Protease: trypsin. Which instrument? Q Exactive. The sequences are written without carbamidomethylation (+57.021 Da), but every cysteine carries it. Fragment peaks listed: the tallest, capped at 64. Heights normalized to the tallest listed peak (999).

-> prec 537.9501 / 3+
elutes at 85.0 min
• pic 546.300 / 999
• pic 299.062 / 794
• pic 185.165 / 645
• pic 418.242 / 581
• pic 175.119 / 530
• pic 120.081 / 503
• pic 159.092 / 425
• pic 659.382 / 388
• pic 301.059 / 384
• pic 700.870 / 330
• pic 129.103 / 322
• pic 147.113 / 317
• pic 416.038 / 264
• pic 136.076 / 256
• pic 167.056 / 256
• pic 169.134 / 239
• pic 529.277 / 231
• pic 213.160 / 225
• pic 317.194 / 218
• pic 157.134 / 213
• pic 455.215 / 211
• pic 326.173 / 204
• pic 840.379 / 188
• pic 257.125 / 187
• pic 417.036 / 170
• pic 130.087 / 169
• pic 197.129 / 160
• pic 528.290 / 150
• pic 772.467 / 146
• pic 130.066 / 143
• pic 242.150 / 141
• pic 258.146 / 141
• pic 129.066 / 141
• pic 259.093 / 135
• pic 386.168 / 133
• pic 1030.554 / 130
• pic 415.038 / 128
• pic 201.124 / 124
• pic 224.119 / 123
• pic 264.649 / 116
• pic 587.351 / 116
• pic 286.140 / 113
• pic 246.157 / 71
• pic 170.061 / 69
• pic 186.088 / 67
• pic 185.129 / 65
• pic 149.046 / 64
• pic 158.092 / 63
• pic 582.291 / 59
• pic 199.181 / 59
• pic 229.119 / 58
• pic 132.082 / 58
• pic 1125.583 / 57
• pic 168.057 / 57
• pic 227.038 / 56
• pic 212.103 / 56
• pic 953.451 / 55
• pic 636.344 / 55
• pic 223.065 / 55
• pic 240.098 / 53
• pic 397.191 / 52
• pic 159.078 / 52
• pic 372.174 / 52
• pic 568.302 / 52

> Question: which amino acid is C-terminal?
Arginine, i.e. R.

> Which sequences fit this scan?
AGQEPVEELLQTAAR
Confidence in the match: 0.99

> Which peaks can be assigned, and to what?
175.119 (y1 +R); 246.157 (y2 +A); 317.194 (y3 +A); 418.242 (y4 +T); 546.300 (y5 +Q); 659.382 (y6 +L); 772.467 (y7 +L); 1030.554 (y9 +EE); 129.066 (b2 +AG); 257.125 (b3 +Q); 386.168 (b4 +E); 582.291 (b6 +PV); 840.379 (b8 +EE); 953.451 (b9 +L); 158.092 (y1-NH3); 528.290 (y5-H2O); 529.277 (y5-NH3); 264.649 (y5-H2O²⁺); 240.098 (b3-NH3); 326.173 (int EPV); 372.174 (int EEL); 455.215 (int EPVE); 568.302 (int PVEEL)